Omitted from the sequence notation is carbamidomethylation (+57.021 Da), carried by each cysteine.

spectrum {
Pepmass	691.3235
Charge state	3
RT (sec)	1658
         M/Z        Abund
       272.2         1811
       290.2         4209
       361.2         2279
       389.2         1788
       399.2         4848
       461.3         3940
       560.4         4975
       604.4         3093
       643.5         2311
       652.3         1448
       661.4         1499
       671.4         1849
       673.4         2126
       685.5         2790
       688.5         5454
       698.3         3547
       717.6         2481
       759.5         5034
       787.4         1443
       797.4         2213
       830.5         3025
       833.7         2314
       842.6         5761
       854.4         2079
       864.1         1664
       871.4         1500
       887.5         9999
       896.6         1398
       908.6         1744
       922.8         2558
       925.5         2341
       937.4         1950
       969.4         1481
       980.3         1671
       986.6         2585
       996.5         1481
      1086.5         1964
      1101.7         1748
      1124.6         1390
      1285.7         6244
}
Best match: SSDVPDADPSDVGAAQVTNAR (confident)
Molecular formula: C83H134N26O36 | Monoisotopic mass: 2070.9454 Da | Precursor error: +1.6 ppm | Share of listed intensity explained: 63% | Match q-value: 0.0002
Fragment matches:
| m/z | ion |
|---|---|
| 272.2 | b3-H2O |
| 290.2 | b3 |
| 361.2 | a4 |
| 389.2 | b4 |
| 461.3 | y4 |
| 560.4 | y5 |
| 643.5 | y13 2+ |
| 671.4 | y6-NH3 |
| 685.5 | precursor-H2O 3+ |
| 688.5 | y6 |
| 759.5 | y7 |
| 787.4 | b8 |
| 797.4 | b17-H2O 2+ |
| 830.5 | y8 |
| 842.6 | y17 2+ |
| 887.5 | y9 |
| 986.6 | y10 |
| 1086.5 | b11 |
| 1101.7 | y11 |
| 1285.7 | y13 |

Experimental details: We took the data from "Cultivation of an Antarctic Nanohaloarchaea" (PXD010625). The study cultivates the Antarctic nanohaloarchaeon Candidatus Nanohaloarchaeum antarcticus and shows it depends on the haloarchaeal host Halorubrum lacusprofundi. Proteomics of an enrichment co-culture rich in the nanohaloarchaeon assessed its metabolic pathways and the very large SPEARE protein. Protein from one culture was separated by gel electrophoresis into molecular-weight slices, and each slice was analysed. Sample details: run type: fraction series; organism: Candidatus Nanohaloarchaeum antarcticus with Halorubrum lacusprofundi (enrichment co-culture); material: cells (whole cell protein extract); extract: SDS-PAGE gel slice, in-gel trypsin digest; fraction: gel slice 95-175 kDa. Protein digestion was performed with trypsin. Data were collected on Orbitrap Fusion Lumos. The fragment scans are low resolution (about ±0.5 m/z).